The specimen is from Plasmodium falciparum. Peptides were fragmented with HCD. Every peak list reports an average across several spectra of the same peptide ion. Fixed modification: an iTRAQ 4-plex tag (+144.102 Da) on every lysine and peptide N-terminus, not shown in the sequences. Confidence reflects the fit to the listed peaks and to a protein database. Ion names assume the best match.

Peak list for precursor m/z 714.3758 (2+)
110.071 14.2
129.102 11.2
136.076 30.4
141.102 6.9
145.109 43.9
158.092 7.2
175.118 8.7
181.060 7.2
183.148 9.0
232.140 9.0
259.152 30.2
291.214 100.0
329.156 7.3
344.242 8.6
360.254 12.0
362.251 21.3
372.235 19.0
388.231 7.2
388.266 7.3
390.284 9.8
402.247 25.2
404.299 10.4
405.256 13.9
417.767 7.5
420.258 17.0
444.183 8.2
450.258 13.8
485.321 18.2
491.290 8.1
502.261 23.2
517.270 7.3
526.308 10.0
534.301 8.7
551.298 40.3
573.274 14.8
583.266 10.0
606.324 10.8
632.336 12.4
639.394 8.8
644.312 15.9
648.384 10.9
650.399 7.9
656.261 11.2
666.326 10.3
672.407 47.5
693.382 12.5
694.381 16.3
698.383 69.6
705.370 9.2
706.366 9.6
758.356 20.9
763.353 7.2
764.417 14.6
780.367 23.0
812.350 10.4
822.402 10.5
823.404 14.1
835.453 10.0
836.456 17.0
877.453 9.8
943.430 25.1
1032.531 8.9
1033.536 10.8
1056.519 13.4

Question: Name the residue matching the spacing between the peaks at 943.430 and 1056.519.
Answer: The spacing comes out at 113.089. That corresponds to leucine or isoleucine (L/I), residue mass 113.084.

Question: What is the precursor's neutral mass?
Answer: First m/z − 1.00728, then × 2: 1426.737 Da.

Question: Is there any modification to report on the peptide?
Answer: No, nothing to report.

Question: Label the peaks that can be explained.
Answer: 136.076 -> immonium Y | 145.109 -> whole tag | 259.152 -> b1 | 291.214 -> y1 | 344.242 -> a2 | 372.235 -> b2 | 402.247 -> y2-18 | 420.258 -> y2 | 485.321 -> b3 | 551.298 -> y3 | 648.384 -> b4 | 666.326 -> y4 | 705.370 -> precursor-18^2 | 780.367 -> y5 | 877.453 -> b6 | 943.430 -> y6 | 1056.519 -> y7

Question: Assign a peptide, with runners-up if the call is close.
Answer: {"NILYNDMEK": 0.99}

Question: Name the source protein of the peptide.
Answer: Structural maintenance of chromosomes protein 2 (MAL13P1.96, Q8IED2), residues 488 to 496.

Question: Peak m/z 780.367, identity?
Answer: m/z 780.367 is labelled y5, which refers to the last 5 residues (NDMEK), charge 1+.